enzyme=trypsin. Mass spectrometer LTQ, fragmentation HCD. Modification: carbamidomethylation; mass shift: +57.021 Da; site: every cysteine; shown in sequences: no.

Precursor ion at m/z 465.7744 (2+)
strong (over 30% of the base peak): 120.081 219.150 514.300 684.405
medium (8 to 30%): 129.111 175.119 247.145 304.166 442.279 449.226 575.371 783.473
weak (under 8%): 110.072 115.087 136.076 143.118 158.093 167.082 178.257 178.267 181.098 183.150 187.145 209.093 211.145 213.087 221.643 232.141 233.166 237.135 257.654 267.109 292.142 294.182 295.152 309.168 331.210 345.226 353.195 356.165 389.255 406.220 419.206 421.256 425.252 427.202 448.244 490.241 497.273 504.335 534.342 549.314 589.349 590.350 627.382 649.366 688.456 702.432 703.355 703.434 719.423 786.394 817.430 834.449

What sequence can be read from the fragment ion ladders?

The precursor at m/z 465.7744, charge 2+, has a neutral mass of 929.534 Da.

y fragments, read from the C-terminus, starting with one water and one proton (19.018):
y1 175.119: +156.101 = R
y(n) 684.405: +509.286 = a gap that this step does not resolve
y(n) 783.473: +99.068 = V
Difference between MH+ and the last y ion: 147.07 = F

Stepping through the b ions from the N-terminus, beginning from a proton (1.007):
b2 247.145: +246.138 = possibly F + V
b3 304.166: +57.021 = G
b5 514.300: +210.134 = possibly L/I + P
b6 627.382: +113.082 = L/I
Last b ion to MH+ minus water: 285.15 = possibly E + R, or V + W

Given the precursor mass, the b ion at 627.382 and the y ion at 175.119 break bonds that are 129.05 apart: E

These singly charged ions give only part of the sequence: FVG(210.134 Da)LER. L stands for leucine or isoleucine, which have the same mass.

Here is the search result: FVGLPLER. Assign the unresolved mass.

The gap of 210.134 is LP, calculated 210.137.
The whole peptide comes to 929.533 Da, against 929.534 measured.

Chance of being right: 0.99
Fragment matches: 120.081: immonium F, 158.093: y1-NH3, 175.119: y1, 183.150: int LP-CO, 211.145: int LP, 219.150: a2, 247.145: b2, 257.654: y4++, 304.166: b3, 497.273: y4-NH3, 514.300: b5, 627.382: b6, 684.405: y6, 783.473: y7
Likely interfering peptide: EPLFPGIR (2+), giving 345.226: y3, 442.279: y4, 589.349: y5, 702.432: y6